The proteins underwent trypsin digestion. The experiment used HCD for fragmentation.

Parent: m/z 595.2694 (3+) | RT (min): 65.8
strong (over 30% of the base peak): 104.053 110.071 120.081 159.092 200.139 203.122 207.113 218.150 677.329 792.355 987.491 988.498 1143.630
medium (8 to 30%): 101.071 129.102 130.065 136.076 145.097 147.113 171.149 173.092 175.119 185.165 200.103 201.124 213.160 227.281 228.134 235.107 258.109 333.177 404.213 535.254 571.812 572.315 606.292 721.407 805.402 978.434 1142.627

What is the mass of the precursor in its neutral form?
A neutral mass of 1782.786 Da follows from (m/z − 1.00728) × 3.

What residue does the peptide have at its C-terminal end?
K (lysine).

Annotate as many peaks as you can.
immonium W 159.09, a2 207.11, y2-H2O 200.14, immonium F 120.08, y8 792.36, y2 218.15, immonium M 104.05, y7 677.33, immonium Q 101.07, y6 606.29, y1-H2O 129.10, y4 404.21, b2 235.11, y5 535.25, y1 147.11, int AQ 200.10, y3 333.18, int DAA 258.11, y2-NH3 201.12, y9 978.43

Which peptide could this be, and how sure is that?
SFDSVAQAWDAAMADAK [secure]

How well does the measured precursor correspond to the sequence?
Using the theoretical m/z of 595.2700, one obtains an error of -1.1 ppm.

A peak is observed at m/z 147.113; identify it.
The peak at m/z 147.113 is y1: the last residue (K), charge 1+.

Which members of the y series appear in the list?
y1, y2, y3, y4, y5, y6, y7, y8 and y9.